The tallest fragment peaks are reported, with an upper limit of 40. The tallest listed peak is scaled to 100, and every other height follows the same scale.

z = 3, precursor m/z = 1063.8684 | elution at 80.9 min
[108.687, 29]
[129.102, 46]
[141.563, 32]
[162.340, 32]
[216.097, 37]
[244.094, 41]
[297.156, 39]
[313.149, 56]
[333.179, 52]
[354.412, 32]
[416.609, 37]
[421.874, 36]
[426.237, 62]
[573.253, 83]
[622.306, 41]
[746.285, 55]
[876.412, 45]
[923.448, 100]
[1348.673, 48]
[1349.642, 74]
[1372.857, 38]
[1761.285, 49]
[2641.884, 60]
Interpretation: NTVEEIVTALQASEGGEIPTNIYGEQIGEK
Est. probability: 60%
Measured neutral mass: 3188.583 Da
Peak labels: y1-H2O at 129.102, b2 at 216.097, int EGG at 244.094, b3-H2O at 297.156, int PTN at 313.149, y3 at 333.179, int IPTN at 426.237, b5 at 573.253, y8 at 923.448, y12 at 1348.673

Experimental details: Sample details: material: cell pellet. The protease used was trypsin. Note that the instrument was Q Exactive.